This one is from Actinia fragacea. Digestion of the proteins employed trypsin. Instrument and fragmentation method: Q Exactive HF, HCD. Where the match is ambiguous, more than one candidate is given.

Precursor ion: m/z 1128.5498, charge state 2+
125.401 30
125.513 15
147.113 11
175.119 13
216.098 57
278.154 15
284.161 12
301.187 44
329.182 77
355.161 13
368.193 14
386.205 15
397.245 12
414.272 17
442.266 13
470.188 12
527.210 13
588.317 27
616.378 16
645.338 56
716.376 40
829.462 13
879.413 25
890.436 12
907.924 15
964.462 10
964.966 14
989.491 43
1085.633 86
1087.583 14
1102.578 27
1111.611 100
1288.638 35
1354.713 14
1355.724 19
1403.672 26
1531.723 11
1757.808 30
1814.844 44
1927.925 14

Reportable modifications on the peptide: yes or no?
Yes. Mods: carbamidomethylation on C14.

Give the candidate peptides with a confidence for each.
  SGAILGPEQDGEIC(cam)IAGPNVMK: fairly high

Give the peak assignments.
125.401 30 ?
125.513 15 ?
147.113 11 y1
175.119 13 ?
216.098 57 b3
278.154 15 y2
284.161 12 ?
301.187 44 a4
329.182 77 b4
355.161 13 int. PEQ
368.193 14 int. GPNV
386.205 15 ?
397.245 12 ?
414.272 17 a5
442.266 13 b5
470.188 12 int. PEQD
527.210 13 int. PEQDG
588.317 27 y5
616.378 16 ?
645.338 56 y6
716.376 40 y7
829.462 13 y8
879.413 25 y16++
890.436 12 ?
907.924 15 y17++
964.462 10 y18++
964.966 14 y18++ iso1
989.491 43 y9
1085.633 86 ?
1087.583 14 ?
1102.578 27 y10
1111.611 100 ?
1288.638 35 y12
1354.713 14 ?
1355.724 19 ?
1403.672 26 y13
1531.723 11 y14
1757.808 30 y16
1814.844 44 y17
1927.925 14 y18

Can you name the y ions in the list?
y1, y2, y5, y6, y7, y8, y9, y10, y12, y13, y14, y16, y17 and y18.

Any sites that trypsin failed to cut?
Zero missed sites.

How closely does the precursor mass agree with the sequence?
The m/z calculates to 1128.5536, so the error is -3.3 ppm.

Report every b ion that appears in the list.
b3, b4 and b5.